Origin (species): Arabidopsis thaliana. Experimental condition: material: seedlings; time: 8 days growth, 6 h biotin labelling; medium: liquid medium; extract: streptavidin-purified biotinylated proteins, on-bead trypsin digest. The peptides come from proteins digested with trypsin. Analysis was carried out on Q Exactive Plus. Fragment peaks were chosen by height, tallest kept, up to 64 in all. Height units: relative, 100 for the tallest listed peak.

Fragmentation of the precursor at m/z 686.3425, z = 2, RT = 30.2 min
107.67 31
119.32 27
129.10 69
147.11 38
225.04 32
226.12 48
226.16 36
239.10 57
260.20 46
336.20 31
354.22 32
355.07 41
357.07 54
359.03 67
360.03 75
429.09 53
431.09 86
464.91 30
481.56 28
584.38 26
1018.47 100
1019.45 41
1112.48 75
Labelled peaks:
y1 +K	147.11
y2 +I	260.20
y10	1018.47
b2 +KP	226.16
b3 +Q	354.22
b11	1112.48
y1-H2O	129.10
b3-H2O	336.20
Suggested sequence: KPQPGSADDSEIK, probability 0.90
Elemental formula: C57H94N16O23
Mass error: +1.9 ppm
Share of listed intensity explained: 38%
Backbone bonds with an ion: 4 of 12
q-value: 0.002
Taxon: Arabidopsis thaliana
Neutral mass: 1370.670 Da
Order not shown by the fragments: K1-P2, P4-E11